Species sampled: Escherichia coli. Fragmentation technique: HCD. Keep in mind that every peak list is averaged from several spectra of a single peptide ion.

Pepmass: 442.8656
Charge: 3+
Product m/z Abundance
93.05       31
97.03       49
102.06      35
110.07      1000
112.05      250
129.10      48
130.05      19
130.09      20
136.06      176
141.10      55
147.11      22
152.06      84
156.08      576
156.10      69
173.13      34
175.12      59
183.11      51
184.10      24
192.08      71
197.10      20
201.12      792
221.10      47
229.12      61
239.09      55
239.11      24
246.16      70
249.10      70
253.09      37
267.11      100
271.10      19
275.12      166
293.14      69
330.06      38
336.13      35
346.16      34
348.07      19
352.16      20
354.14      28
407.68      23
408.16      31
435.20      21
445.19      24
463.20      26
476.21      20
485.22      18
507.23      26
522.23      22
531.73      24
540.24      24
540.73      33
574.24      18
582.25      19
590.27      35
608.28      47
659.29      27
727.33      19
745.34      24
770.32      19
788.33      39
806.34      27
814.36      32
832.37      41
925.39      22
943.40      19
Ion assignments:
156.08	y1
293.14	y2
408.16	y3
507.23	y4
608.28	y5
745.34	y6
832.37	y7
485.22	y8^2
229.12	b2
582.25	b5
275.12	y2-H2O
590.27	y5-H2O
727.33	y6-H2O
814.36	y7-H2O
407.68	y7-H2O^2
476.21	y8-H2O^2
540.73	y9-H2O^2
201.12	a2
221.10	int HT-H2O
239.11	int HT
249.10	int EH-H2O
253.09	int DH
267.11	int EH
336.13	int EHS-H2O
352.16	int VDH
354.14	int EHS
463.20	int HSHT
102.06	imm. E
110.07	imm. H
Top candidate: DIEHSHTVDHH, probability 0.99
Explained intensity: 68%
Protein match: Multidrug efflux pump subunit AcrB (acrB, P31224)
Residues: 1039-1049
Organism: Escherichia coli